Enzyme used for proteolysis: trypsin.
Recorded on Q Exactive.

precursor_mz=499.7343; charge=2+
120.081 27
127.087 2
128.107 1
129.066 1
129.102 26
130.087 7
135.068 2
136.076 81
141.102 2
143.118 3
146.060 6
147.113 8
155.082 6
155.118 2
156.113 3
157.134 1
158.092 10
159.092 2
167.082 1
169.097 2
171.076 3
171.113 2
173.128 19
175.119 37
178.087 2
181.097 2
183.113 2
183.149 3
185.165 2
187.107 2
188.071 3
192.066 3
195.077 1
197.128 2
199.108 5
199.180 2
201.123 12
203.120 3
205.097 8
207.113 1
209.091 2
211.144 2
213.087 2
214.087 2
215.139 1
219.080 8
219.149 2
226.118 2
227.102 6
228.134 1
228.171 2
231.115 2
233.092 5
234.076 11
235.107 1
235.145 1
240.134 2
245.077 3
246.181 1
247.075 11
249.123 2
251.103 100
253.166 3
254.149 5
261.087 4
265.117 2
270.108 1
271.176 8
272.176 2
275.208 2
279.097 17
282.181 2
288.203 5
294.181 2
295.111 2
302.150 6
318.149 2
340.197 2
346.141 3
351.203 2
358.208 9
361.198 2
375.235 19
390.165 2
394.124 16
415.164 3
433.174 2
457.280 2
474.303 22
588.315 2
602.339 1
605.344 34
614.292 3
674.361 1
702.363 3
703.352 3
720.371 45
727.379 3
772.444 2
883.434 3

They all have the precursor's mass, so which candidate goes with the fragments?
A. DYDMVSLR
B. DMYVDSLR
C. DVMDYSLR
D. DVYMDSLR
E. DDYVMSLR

Answer: A (DYDMVSLR). Ion matches (b and y): 9 for A, 5 for B, 5 for C, 4 for D and 6 for E.

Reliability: confident
Labelled peaks: 136.076 (imm. Y), 158.092 (y1-NH3), 169.097 (internal VS-H2O), 173.128 (internal SL-CO), 175.119 (y1), 183.113 (internal SL-H2O), 187.107 (internal VS), 201.123 (internal SL), 203.120 (internal MV-CO), 219.080 (internal DM-CO), 231.115 (internal MV), 247.075 (internal DM), 251.103 (a2), 261.087 (b2-H2O), 271.176 (y2-NH3), 279.097 (b2), 288.203 (y2), 318.149 (internal MVS), 346.141 (internal DMV), 358.208 (y3-NH3), 375.235 (y3), 394.124 (b3), 433.174 (internal DMVS), 457.280 (y4-NH3), 474.303 (y4), 588.315 (y5-NH3), 605.344 (y5), 702.363 (y6-H2O), 720.371 (y6), 883.434 (y7)